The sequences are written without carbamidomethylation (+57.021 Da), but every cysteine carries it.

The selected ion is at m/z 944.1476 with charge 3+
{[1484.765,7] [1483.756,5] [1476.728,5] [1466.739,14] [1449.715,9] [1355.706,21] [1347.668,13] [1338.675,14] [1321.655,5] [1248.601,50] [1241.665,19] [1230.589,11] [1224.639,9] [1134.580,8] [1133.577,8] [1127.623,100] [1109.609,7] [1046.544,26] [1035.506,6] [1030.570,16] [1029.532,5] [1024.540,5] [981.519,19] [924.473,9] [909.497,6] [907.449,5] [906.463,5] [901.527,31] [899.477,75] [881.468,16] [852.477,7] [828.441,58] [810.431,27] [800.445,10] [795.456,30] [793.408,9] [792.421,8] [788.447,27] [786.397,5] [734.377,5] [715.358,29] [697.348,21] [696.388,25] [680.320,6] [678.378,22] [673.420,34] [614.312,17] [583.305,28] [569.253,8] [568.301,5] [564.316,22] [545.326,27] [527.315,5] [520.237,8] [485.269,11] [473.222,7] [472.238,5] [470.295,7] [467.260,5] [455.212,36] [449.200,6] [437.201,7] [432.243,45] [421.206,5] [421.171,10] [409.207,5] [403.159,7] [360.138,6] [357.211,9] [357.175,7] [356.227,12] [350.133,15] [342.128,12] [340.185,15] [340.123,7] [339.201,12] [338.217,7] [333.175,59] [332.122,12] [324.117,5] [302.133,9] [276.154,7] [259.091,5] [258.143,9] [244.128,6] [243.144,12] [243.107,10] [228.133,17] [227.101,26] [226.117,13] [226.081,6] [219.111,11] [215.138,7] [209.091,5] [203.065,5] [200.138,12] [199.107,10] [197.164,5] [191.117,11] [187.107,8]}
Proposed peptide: KNIEETIAFSDVQNNPELDKIVGEK
P(correct): 0.99
Lower-ranked matches: none
Modifications: none
Formula: C123H200N32O44
Theoretical neutral mass: 2829.4396 Da
Precursor error: -6.6 ppm
Bonds covered: 22 of 24
From protein: Peptide chain release factor 3 (prfC, A5FIJ7)
Residues: 196-220
Observed mass: 2829.421 Da
Order not shown by the fragments: K1-N2, E24-K25
Fragment annotation: 191.12 is AF-28 internal | 199.11 is PE-28 internal | 200.14 is NI-28 internal | 203.07 is SD internal | 209.09 is PE-18 internal | 215.14 is TI internal | 219.11 is AF internal | 226.12 is b2-17 | 227.10 is PE internal | 228.13 is NI internal | 243.11 is QN internal | 243.14 is b2 | 244.13 is DK internal | 258.14 is y2-18 | 259.09 is EE internal | 276.15 is y2 | 302.13 is SDV internal | 332.12 is FSD-18 internal | 333.18 is y3 | 338.22 is b3-18 | 339.20 is b3-17 | 340.19 is PEL internal | 342.13 is EET-18 internal | 350.13 is FSD internal | 356.23 is b3 | 357.18 is NIE internal | 357.21 is LDK internal | 360.14 is EET internal | 421.17 is AFSD internal | 432.24 is y4 | 449.20 is FSDV internal | 455.21 is PELD internal | 467.26 is b4-18 | 470.30 is LDKI internal | 473.22 is IEET internal | 485.27 is b4 | 527.32 is y5-18 | 545.33 is y5 | 564.32 is y10(2+) | 583.31 is PELDK internal | 614.31 is b5 | 673.42 is y6 | 696.39 is PELDKI internal | 697.35 is b6-18 | 715.36 is b6 | 788.45 is y7 | 800.45 is a7 | 810.43 is b7-18 | 828.44 is b7 | 881.47 is b8-18 | 899.48 is b8 | 901.53 is y8 | 1030.57 is y9 | 1046.54 is b9 | 1109.61 is y10-18 | 1127.62 is y10 | 1133.58 is b10 | 1134.58 is b10 M+1 | 1224.64 is y11-17 | 1230.59 is b11-18 | 1241.67 is y11 | 1248.60 is b11 | 1338.68 is y12-17 | 1347.67 is b12 | 1355.71 is y12 | 1466.74 is y13-17 | 1483.76 is y13 | 1484.77 is y13 M+1

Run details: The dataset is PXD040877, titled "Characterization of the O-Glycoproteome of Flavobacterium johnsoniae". Organism(s): Flavobacterium johnsoniae UW101. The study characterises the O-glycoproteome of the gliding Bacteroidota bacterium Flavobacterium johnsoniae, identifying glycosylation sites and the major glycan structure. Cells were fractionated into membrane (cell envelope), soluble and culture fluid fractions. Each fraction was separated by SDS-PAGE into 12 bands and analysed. Sample details: strain: UW101; material: soluble fraction; extract: SDS-PAGE gel bands, trypsin digest. The protease used was trypsin. Mass spectrometer used: Orbitrap Fusion Lumos.